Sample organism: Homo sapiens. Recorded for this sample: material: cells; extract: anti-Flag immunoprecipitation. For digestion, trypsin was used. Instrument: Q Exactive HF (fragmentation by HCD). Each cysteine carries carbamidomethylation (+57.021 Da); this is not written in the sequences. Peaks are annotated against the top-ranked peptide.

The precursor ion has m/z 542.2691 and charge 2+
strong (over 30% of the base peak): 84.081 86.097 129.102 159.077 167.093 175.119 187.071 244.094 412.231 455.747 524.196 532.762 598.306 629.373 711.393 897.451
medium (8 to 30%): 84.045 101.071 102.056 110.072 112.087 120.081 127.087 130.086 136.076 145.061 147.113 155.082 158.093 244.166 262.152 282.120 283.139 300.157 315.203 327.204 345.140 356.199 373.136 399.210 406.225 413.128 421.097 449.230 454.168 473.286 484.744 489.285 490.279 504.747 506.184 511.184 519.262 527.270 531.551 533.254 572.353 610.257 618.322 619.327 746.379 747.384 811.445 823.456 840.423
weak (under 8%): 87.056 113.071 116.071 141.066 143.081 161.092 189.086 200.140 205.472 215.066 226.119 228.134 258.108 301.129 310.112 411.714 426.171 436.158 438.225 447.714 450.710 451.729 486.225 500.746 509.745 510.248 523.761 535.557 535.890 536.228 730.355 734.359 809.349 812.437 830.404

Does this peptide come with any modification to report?
Modifications to report: none.

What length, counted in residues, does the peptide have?
Its length is 10 residues.

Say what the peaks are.
84.05 is immonium E-H2O | 86.10 is immonium L/I | 101.07 is immonium Q | 102.06 is immonium E | 110.07 is immonium H | 112.09 is immonium R-NH3 | 158.09 is y1-NH3+ | 159.08 is a2+ | 175.12 is y1+ | 187.07 is b2+ | 244.09 is b3+ | 258.11 is internal AGE | 262.15 is y2+ | 300.16 is internal GEL | 345.14 is a4+ | 356.20 is y6++ | 373.14 is b4+ | 399.21 is y3+ | 411.71 is y7-H2O++ | 449.23 is y8++ | 484.74 is y9++ | 486.23 is b5+ | 510.25 is y4-NH3+ | 527.27 is y4+ | 533.25 is p-H2O++ | 598.31 is y5+ | 711.39 is y6+ | 897.45 is y8+

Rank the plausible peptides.
DAGELAQHSR (confidence 0.90)

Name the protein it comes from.
Zinc finger protein 581 (ZNF581, Q9P0T4), residues 156 to 165.